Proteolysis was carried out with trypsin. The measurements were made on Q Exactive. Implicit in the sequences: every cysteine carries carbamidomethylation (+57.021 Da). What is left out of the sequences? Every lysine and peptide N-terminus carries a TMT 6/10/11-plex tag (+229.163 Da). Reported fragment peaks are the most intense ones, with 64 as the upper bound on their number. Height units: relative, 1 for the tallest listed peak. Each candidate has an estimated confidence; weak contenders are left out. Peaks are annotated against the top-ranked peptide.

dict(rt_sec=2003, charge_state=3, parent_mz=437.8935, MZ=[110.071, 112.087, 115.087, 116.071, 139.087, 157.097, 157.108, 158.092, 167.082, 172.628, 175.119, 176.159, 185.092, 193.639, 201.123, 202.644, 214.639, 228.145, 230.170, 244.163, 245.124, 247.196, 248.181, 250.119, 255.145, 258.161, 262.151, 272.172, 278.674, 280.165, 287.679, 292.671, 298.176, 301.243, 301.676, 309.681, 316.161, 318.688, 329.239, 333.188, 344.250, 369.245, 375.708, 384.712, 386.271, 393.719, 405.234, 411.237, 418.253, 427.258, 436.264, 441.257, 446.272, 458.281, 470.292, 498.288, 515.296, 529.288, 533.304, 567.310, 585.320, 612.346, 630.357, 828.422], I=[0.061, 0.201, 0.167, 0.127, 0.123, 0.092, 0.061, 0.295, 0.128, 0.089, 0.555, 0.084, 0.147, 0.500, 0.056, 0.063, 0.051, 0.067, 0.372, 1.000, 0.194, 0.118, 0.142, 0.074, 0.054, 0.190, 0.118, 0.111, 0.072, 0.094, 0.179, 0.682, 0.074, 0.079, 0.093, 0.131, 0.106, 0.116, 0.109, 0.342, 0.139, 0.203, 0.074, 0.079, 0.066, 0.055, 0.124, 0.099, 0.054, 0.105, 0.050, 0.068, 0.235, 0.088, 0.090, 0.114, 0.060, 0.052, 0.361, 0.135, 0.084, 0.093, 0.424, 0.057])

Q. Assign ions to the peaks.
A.
b3-H3PO4^2	292.671
y1	175.119
b1^2	193.639
y6	630.357
tag ion	230.170
y5	533.304
y3	333.188
y1-NH3	158.092
y4	446.272
Imm-R-NH3	112.087
y2-NH3	245.124
b2^2	258.161
internal-PS	185.092
internal-PS-H2O	167.082
p-H3PO4^3	405.234
y2	262.151
b2-NH3	498.288
y3-NH3	316.161
internal-PSL-H2O	280.165
y6-H2O	612.346
internal-PS-CO	157.097
b5-H3PO4^2	384.712
internal-PSL	298.176
b6-H3PO4^2	441.257
b1	386.271
y1-H2O	157.108
y5-H2O	515.296
y8-H3PO4	828.422
internal-SL	201.123

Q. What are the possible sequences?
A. RES(ph)PSLASR
ID confidence: 99%

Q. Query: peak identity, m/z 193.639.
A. It is b1^2 at m/z 193.639: the first residue (R), charge 2+.